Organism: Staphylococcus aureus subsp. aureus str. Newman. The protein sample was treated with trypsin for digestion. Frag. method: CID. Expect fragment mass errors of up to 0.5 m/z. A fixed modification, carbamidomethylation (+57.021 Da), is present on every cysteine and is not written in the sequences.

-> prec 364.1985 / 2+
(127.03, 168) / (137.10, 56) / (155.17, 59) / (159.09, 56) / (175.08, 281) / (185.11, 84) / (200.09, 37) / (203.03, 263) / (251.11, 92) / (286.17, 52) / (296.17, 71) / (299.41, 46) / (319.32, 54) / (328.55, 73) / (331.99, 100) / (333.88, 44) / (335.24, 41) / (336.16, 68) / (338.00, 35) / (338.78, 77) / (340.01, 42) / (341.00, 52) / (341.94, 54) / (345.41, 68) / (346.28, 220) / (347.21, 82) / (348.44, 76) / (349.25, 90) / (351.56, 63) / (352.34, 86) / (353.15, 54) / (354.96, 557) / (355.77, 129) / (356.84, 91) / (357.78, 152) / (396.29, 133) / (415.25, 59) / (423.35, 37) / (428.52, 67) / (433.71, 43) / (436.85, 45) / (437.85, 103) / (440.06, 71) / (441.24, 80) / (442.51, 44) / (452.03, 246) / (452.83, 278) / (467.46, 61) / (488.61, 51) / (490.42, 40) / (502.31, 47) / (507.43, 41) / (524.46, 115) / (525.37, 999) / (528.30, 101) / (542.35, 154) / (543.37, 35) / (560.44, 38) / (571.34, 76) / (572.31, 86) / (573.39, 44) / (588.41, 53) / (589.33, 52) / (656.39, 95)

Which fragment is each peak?
y1 +K(+8.01) at 155.17, y4 +GLA at 396.29, y5 +E at 525.37, y6 +M at 656.39, b2 +AM at 203.03, b5 +EGL at 502.31, y1-H2O at 137.10, b2-H2O at 185.11, a2 at 175.08, precursor-H2O^2+ at 354.96

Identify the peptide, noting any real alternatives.
AMEGLAK(+8.01) (prob. 0.99)

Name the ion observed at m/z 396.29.
Ion: y4. m/z: 396.29. Corresponds to the last 4 residues (GLAK), charge 1+.